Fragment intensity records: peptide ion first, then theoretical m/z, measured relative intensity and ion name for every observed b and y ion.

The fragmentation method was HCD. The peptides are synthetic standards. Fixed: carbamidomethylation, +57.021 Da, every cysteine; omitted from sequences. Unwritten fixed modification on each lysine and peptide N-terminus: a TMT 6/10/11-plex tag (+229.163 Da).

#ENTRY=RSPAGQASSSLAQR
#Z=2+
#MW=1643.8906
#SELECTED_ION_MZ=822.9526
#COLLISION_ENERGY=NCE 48
"mass","norm. int.","ion"
"175.119","1.000","y1+"
"303.178","0.100","y2+"
"374.215","0.130","y3+"
"386.271","0.470","b1+"
"449.259","0.150","b7++"
"473.303","0.090","b2+"
"487.299","0.090","y4+"
"492.775","0.350","b8++"
"536.291","0.210","b9++"
"574.331","0.070","y5+"
"579.807","0.200","b10++"
"698.415","0.110","b5+"
"819.432","0.100","y8+"
"1004.512","0.110","y10+"
"1158.606","0.070","b10+"
"1172.602","0.150","y12+"
"1259.634","0.090","y13+"
$$$$

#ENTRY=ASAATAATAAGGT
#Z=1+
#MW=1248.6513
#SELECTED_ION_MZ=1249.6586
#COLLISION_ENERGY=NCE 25
"mass","norm. int.","ion"
"301.207","0.060","b1+"
"388.239","0.070","b2+"
"459.276","0.130","b3+"
"530.314","0.250","b4+"
"631.361","0.320","b5+"
"702.398","0.530","b6+"
"773.435","0.650","b7+"
"874.483","0.560","b8+"
"945.520","0.770","b9+"
"1016.557","1.000","b10+"
"1073.579","0.420","b11+"
"1130.600","0.480","b12+"
$$$$

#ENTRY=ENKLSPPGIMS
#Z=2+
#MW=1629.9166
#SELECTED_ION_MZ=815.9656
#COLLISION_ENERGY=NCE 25
"mass","norm. int.","ion"
"237.090","0.020","y2+"
"359.213","0.040","b1+"
"504.249","0.060","y5+"
"515.818","0.180","b5++"
"564.345","0.070","b6++"
"601.301","0.680","y6+"
"612.871","0.030","b7++"
"641.382","0.270","b8++"
"688.333","0.070","y7+"
"697.924","1.000","b9++"
"763.444","1.000","b10++"
"830.514","0.020","b3+"
"943.598","0.110","b4+"
"1030.630","0.500","b5+"
"1272.718","0.020","y10+"
$$$$